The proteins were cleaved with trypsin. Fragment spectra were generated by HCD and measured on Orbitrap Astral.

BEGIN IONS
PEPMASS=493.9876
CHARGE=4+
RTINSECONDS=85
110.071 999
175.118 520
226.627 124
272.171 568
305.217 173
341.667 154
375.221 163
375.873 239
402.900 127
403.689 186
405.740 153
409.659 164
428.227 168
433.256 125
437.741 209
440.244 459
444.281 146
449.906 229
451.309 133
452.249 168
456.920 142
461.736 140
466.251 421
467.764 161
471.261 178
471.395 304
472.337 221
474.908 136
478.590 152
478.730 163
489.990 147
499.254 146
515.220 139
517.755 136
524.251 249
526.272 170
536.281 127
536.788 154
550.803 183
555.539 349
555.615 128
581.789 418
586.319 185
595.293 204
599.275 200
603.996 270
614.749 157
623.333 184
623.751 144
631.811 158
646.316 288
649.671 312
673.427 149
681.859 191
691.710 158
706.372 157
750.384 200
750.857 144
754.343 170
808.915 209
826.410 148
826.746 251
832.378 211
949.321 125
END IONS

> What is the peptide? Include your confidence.
[TMTpro]-M[Oxidation]ATLHC[Carbamidomethyl]QESEGHPR (prob. 99%)

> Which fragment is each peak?
175.118,y1
272.171,y2
466.251,y4
595.293,y5
341.667,y6^2
452.249,b1
437.741,b5^2
517.755,b6^2
581.789,b7^2
754.343,b10^2
110.071,imm. H